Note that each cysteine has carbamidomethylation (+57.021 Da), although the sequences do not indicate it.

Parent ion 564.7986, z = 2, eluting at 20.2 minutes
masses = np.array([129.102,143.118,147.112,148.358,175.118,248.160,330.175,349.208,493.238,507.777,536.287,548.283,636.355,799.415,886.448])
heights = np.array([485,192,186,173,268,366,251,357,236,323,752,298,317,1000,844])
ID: K[+114.0429]SYSTVTTK
Assignment confidence: almost certain
Mods: a diglycine remnant of ubiquitin on K1 | Formula: C48H81N13O18 | Monoisotopic mass: 1127.5823 Da | Mass error: +0.3 ppm | Share of listed intensity explained: 67% | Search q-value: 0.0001 | Protein: Titin (Ttn, A2ASS6) | Residues: 22701-22709 | Organism: Mus musculus | Observed mass: 1127.583 Da
Assigned peaks: [(129.10, "y(1)-H2O"), (147.11, "y(1)"), (248.16, "y(2)"), (330.18, "b(2)"), (349.21, "y(3)"), (493.24, "b(3)"), (636.36, "y(6)"), (799.42, "y(7)"), (886.45, "y(8)")]

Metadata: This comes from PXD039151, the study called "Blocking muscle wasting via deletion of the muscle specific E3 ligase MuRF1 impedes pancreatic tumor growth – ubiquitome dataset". Species: Mus musculus. The sample: material: tibialis anterior muscle (pooled); extract: diGly (K-ε-GG) ubiquitin remnant peptide enrichment. The protease used was trypsin. Peptides were fragmented with HCD and the spectra were recorded on Orbitrap Fusion Lumos.